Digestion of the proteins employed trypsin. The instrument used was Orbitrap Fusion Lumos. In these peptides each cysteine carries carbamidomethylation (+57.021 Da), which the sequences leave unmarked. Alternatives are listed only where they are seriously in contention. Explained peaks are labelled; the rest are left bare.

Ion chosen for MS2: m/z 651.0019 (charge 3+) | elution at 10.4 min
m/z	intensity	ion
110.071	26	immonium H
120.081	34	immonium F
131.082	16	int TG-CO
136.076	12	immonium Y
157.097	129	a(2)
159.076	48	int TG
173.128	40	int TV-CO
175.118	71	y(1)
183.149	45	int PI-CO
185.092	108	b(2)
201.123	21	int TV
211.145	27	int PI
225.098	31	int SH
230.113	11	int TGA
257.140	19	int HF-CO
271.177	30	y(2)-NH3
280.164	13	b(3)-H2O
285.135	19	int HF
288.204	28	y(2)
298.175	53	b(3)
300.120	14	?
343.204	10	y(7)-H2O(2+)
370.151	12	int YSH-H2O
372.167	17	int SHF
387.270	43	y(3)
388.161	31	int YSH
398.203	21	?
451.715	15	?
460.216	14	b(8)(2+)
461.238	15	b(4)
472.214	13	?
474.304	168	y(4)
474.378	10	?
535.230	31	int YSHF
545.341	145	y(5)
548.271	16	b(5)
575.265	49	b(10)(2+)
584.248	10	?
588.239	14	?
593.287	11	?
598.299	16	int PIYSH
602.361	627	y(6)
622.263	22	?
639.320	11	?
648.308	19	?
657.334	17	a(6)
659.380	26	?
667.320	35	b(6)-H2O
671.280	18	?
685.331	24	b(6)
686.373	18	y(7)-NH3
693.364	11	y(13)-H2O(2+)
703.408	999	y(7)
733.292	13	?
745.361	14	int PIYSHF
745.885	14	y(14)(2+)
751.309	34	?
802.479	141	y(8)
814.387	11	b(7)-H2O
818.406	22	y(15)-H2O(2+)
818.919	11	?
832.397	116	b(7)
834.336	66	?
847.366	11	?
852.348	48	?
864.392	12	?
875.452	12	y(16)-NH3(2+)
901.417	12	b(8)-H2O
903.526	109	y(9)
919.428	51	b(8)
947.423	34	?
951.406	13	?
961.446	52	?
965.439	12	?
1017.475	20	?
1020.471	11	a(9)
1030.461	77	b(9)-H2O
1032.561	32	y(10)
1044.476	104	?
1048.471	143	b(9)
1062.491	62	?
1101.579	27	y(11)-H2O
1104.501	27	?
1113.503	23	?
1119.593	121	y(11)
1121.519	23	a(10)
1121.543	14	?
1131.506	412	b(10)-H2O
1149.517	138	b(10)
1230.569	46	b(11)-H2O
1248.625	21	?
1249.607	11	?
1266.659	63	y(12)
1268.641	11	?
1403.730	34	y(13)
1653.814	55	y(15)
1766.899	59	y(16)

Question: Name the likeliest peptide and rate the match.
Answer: SPIYSHFSETVTGASVIR, probability 99%

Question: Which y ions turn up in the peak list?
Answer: y1, y2, y3, y4, y5, y6, y7, y8, y9, y10, y11, y12, y13, y14, y15 and y16.

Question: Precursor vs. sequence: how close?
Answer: Referenced to the computed m/z of 651.0022, the error is -0.4 ppm.

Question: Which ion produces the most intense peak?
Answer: Ion: y(7). m/z: 703.408. Corresponds to the last 7 residues (TGASVIR), charge 1+.